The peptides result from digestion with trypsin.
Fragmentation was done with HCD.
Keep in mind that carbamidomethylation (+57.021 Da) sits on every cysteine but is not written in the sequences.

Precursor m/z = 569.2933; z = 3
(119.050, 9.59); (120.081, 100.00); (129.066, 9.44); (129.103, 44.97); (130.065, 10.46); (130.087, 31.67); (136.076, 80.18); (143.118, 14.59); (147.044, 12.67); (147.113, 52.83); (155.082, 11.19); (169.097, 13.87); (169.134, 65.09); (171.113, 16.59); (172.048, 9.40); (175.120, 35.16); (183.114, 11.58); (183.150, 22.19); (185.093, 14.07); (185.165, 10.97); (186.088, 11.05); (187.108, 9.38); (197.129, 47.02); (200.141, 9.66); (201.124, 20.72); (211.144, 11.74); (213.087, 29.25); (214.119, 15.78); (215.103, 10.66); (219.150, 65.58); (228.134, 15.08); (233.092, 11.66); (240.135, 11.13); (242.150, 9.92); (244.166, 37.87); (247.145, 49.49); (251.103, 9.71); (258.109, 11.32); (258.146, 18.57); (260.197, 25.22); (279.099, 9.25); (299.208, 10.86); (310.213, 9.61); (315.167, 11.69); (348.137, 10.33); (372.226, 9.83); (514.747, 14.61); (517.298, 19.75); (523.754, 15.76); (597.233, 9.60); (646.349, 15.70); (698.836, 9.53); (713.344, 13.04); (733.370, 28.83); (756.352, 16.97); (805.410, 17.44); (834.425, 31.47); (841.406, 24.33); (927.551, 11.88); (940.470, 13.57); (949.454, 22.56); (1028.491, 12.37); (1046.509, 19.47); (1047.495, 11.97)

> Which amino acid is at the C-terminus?
The residue is lysine (K).

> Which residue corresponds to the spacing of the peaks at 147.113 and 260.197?
Peak-to-peak difference 113.084; matches leucine or isoleucine (L/I), residue mass 113.084.

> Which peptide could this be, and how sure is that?
VFVGGLSPDTSEEQIK [99%]

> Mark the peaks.
immonium F (120.081); y1-H2O (129.103); y1-NH3 (130.087); y1 (147.113); internal VGG (214.119); a2 (219.150); internal GGL (228.134); internal GLS-H2O (240.135); b2 (247.145); internal GLS (258.146); y2 (260.197); y5-NH3 2+ (315.167); y9-H2O 2+ (514.747); y4 (517.298); y9 2+ (523.754); y5 (646.349); y6 (733.370); y7 (834.425); y8 (949.454); y9-H2O (1028.491); y9 (1046.509)

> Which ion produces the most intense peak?
The signal at m/z 120.081 corresponds to immonium F, namely the immonium ion of phenylalanine.

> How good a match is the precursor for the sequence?
Theoretical m/z = 569.2930, thus error = +0.6 ppm.

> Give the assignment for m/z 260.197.
m/z 260.197 is labelled y2, which refers to the last 2 residues (IK), charge 1+.

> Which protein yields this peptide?
Heterogeneous nuclear ribonucleoprotein D-like (HNRNPDL, O14979), residues 235 to 250.